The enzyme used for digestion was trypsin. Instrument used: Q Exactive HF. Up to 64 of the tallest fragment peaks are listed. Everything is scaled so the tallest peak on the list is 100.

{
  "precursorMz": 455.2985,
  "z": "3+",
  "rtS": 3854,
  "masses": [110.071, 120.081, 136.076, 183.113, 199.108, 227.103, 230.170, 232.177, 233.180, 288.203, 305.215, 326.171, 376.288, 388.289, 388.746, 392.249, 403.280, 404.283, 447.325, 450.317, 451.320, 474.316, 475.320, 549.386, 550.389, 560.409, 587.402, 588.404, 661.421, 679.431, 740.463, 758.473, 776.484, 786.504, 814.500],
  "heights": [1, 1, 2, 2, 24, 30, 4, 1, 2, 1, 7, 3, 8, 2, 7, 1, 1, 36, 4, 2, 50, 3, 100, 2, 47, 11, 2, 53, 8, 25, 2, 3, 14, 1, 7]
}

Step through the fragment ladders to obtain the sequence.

A precursor at m/z 455.2985 with charge 3+ means a neutral mass of 1362.874 Da.

y series, C-terminal end first, starting from the mass of water plus a proton (19.018):
y1 451.320: +432.302 = K(+304.21)
y2 550.389: +99.069 = V
y3 679.431: +129.042 = E
y4 776.484: +97.053 = P
What remains between the final y ion and the whole peptide (MH+)? 587.40 = a gap (residues unknown)

b ladder from the N-terminus, baseline proton = 1.007:
b1 404.283: +403.276 = V with the terminal +304.21
b2 475.320: +71.037 = A
b3 588.404: +113.084 = L/I
b5 814.500: +226.096 = a gap, perhaps E + P
MH+ - H2O - last b ion: 531.37 = a gap, perhaps K(+304.21) + V

We match the spectrum to [TMTpro]-VAIPEVK[TMTpro], calculated mass 1362.873 Da. The masses do not tell L from I, so that choice is not read from the ladders.

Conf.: confident
Identified fragments:
451.320 y1
550.389 y2
679.431 y3
776.484 y4
388.746 y4 2+
404.283 b1
475.320 b2
588.404 b3
814.500 b5
661.421 y3-H2O
758.473 y4-H2O
376.288 a1
447.325 a2
560.409 a3
786.504 a5
199.108 PE-CO internal
227.103 PE internal
326.171 PEV internal
305.215 intact tag